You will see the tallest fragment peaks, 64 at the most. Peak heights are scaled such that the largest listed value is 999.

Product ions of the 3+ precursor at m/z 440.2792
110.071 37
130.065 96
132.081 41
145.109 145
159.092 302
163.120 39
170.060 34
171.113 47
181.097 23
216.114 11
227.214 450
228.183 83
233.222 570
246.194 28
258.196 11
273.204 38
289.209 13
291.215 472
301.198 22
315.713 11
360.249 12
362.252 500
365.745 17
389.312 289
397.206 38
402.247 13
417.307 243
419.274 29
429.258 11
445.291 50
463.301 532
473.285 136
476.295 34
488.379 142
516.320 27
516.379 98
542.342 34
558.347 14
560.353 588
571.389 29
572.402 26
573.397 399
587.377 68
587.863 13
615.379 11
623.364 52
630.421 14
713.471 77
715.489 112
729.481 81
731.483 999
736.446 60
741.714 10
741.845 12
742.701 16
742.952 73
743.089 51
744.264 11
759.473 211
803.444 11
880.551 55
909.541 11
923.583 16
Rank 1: [iTRAQ4plex]-K[iTRAQ4plex]VGWPTAK[iTRAQ4plex], firm
Mods: an iTRAQ 4-plex tag on the N-terminus, an iTRAQ 4-plex tag on K1 and an iTRAQ 4-plex tag on K8; Calculated mass: 1317.8134 Da; Explained intensity: 66%; Bonds covered: 7 of 7; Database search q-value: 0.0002
Ion assignments:
110.071 37 n/a
130.065 96 n/a
132.081 41 n/a
145.109 145 intact tag
159.092 302 Imm-W
163.120 39 n/a
170.060 34 n/a
171.113 47 n/a
181.097 23 n/a
216.114 11 n/a
227.214 450 n/a
228.183 83 n/a
233.222 570 n/a
246.194 28 n/a
258.196 11 n/a
273.204 38 y1-H2O
289.209 13 n/a
291.215 472 y1
301.198 22 n/a
315.713 11 n/a
360.249 12 n/a
362.252 500 y2
365.745 17 n/a
389.312 289 a1
397.206 38 n/a
402.247 13 n/a
417.307 243 b1
419.274 29 n/a
429.258 11 n/a
445.291 50 y3-H2O
463.301 532 y3
473.285 136 n/a
476.295 34 n/a
488.379 142 a2
516.320 27 n/a
516.379 98 b2
542.342 34 y4-H2O
558.347 14 n/a
560.353 588 y4
571.389 29 n/a
572.402 26 n/a
573.397 399 b3
587.377 68 n/a
587.863 13 n/a
615.379 11 n/a
623.364 52 n/a
630.421 14 n/a
713.471 77 n/a
715.489 112 n/a
729.481 81 n/a
731.483 999 a4
736.446 60 n/a
741.714 10 n/a
741.845 12 n/a
742.701 16 n/a
742.952 73 n/a
743.089 51 n/a
744.264 11 n/a
759.473 211 b4
803.444 11 n/a
880.551 55 n/a
909.541 11 n/a
923.583 16 n/a

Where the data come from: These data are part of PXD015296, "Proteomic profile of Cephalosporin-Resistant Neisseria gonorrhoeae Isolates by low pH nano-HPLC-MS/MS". Origin (species): Neisseria gonorrhoeae. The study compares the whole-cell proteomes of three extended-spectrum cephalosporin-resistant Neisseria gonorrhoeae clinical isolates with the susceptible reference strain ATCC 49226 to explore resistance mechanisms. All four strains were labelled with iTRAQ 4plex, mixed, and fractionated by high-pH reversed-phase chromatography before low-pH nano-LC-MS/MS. The sample: material: cells; medium: GC agar; time: 20 h growth; extract: whole-cell lysate, tryptic peptides; itraq channels: reference strain ATCC 49226 (114) and three cephalosporin-resistant clinical isolates (115, 116, 117). Digestion: trypsin. MS instrument: Q Exactive.